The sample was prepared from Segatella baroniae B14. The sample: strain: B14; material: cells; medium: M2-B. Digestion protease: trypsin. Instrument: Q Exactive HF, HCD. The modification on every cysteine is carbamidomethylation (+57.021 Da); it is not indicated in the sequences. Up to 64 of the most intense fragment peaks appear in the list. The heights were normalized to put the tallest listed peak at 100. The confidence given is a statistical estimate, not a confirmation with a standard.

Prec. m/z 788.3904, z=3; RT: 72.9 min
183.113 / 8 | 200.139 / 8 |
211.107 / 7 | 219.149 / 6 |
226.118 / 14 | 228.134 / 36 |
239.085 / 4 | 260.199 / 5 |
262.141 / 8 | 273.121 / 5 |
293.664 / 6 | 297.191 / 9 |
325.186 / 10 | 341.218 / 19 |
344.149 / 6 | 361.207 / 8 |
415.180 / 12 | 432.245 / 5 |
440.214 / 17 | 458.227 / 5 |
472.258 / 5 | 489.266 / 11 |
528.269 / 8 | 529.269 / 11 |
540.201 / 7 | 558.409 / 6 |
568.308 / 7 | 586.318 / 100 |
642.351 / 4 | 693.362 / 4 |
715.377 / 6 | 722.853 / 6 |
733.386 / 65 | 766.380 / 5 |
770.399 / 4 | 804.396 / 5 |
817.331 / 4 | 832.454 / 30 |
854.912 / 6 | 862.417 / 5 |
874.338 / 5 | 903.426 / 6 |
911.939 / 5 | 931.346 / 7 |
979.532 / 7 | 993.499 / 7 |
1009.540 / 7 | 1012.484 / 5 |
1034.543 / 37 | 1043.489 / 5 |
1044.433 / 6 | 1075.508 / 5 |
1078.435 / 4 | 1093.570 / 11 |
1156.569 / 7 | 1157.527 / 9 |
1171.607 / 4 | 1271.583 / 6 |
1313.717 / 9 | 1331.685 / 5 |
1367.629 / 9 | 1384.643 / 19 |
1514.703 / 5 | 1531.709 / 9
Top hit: INLIGEHTDYNGGFVFPGAVDK [99%]
Molecular formula: C108H159N27O33 | Monoisotopic mass: 2362.1594 Da | Precursor mass error: -4.2 ppm | Matched intensity: 62% | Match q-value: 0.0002 | From protein: Galactokinase (galK, D8DYQ9) | Precursor neutral mass: 2362.149 Da | Residues whose order the peaks leave open: I1-N2, I4-E6, H7-D9, D21-K22
Peak annotations:
183.113 / 8 unassigned | 200.139 / 8 a2 |
211.107 / 7 b2-NH3 | 219.149 / 6 unassigned |
226.118 / 14 internal PGA | 228.134 / 36 b2 |
239.085 / 4 unassigned | 260.199 / 5 unassigned |
262.141 / 8 y2 | 273.121 / 5 unassigned |
293.664 / 6 y6++ | 297.191 / 9 unassigned |
325.186 / 10 internal PGAV | 341.218 / 19 b3 |
344.149 / 6 unassigned | 361.207 / 8 y3 |
415.180 / 12 unassigned | 432.245 / 5 y4 |
440.214 / 17 internal PGAVD | 458.227 / 5 unassigned |
472.258 / 5 unassigned | 489.266 / 11 y5 |
528.269 / 8 unassigned | 529.269 / 11 unassigned |
540.201 / 7 unassigned | 558.409 / 6 unassigned |
568.308 / 7 y6-H2O | 586.318 / 100 y6 |
642.351 / 4 unassigned | 693.362 / 4 unassigned |
715.377 / 6 y7-H2O | 722.853 / 6 unassigned |
733.386 / 65 y7 | 766.380 / 5 unassigned |
770.399 / 4 unassigned | 804.396 / 5 unassigned |
817.331 / 4 unassigned | 832.454 / 30 y8 |
854.912 / 6 unassigned | 862.417 / 5 y16++ |
874.338 / 5 unassigned | 903.426 / 6 unassigned |
911.939 / 5 unassigned | 931.346 / 7 unassigned |
979.532 / 7 y9 | 993.499 / 7 b9 |
1009.540 / 7 unassigned | 1012.484 / 5 unassigned |
1034.543 / 37 unassigned | 1043.489 / 5 unassigned |
1044.433 / 6 unassigned | 1075.508 / 5 unassigned |
1078.435 / 4 unassigned | 1093.570 / 11 y11 |
1156.569 / 7 b10 | 1157.527 / 9 unassigned |
1171.607 / 4 unassigned | 1271.583 / 6 unassigned |
1313.717 / 9 unassigned | 1331.685 / 5 unassigned |
1367.629 / 9 b13-NH3 | 1384.643 / 19 b13 |
1514.703 / 5 b14-NH3 | 1531.709 / 9 b14